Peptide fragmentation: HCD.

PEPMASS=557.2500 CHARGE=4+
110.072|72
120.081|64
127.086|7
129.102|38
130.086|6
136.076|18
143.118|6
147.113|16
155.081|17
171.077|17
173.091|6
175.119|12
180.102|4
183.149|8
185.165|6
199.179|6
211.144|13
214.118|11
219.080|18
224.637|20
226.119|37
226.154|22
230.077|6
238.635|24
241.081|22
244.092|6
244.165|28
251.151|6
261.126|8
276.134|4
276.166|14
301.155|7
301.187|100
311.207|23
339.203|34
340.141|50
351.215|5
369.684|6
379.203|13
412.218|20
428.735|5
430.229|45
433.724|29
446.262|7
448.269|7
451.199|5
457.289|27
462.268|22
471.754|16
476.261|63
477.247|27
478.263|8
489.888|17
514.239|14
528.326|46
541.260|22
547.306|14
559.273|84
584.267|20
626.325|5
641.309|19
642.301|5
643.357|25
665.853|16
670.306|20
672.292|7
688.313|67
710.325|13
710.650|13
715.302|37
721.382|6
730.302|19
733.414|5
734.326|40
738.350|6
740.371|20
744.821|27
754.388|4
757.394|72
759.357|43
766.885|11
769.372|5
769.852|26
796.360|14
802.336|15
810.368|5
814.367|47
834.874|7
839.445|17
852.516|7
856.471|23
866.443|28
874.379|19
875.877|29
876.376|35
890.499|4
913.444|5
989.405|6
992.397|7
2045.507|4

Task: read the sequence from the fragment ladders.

Precursor: m/z 557.2500; charge: 4+; neutral mass: 2224.971 Da.

The y ladder begins at 19.018 (water plus a proton) and is read from the C-terminus:
y1 147.113: +128.095 = K
y2 244.165: +97.052 = P
y3 301.187: +57.022 = G
y4 430.229: +129.042 = E
y5 559.273: +129.044 = E
y6 688.313: +129.040 = E
y7 759.357: +71.044 = A
y8 874.379: +115.022 = D
y9 989.405: +115.026 = D
Whole peptide (MH+) minus the last y ion: 1236.57 = a gap (residues unknown)

b ions in order from the N-terminus, measured from a proton (1.007):
b2 155.081: +154.074 = a gap consistent with G + P
b3 226.119: +71.038 = A
b4 339.203: +113.084 = L/I
b5 476.261: +137.058 = H
b7 738.350: +262.089 = a gap consistent with D + F, or M + M

Joining the ladders at b 738.350 and y 989.405: 499.23 = a gap (residues unknown)

Result: [154.074]ALH[262.089][499.23]DDAEEEGPK, incomplete where a mass is shown. I and L are not distinguished.

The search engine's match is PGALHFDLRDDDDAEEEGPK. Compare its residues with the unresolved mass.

154.074: PG, 154.074 by calculation
262.089: FD, 262.095 by calculation
499.23: LRDD, 499.239 by calculation
Its calculated mass is 2224.987 Da, and the precursor gives 2224.971.

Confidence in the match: 90%
Peak labels: 110.072 (Imm-H), 120.081 (Imm-F), 127.086 (a2), 129.102 (y1-H2O), 130.086 (y1-NH3), 147.113 (y1), 155.081 (b2), 226.119 (b3), 226.154 (y2-H2O), 238.635 (b5++), 244.165 (y2), 251.151 (internal LH), 301.187 (y3), 311.207 (a4), 339.203 (b4), 369.684 (b7++), 412.218 (y4-H2O), 430.229 (y4), 448.269 (a5), 476.261 (b5), 489.888 (b13+++), 541.260 (y5-H2O), 559.273 (y5), 670.306 (y6-H2O), 688.313 (y6), 710.325 (y19+++), 734.326 (b13++), 738.350 (b7), 744.821 (y13++), 759.357 (y7), 769.852 (b14++), 802.336 (y14++), 874.379 (y8), 875.877 (y15++), 876.376 (y15++ isotope), 989.405 (y9)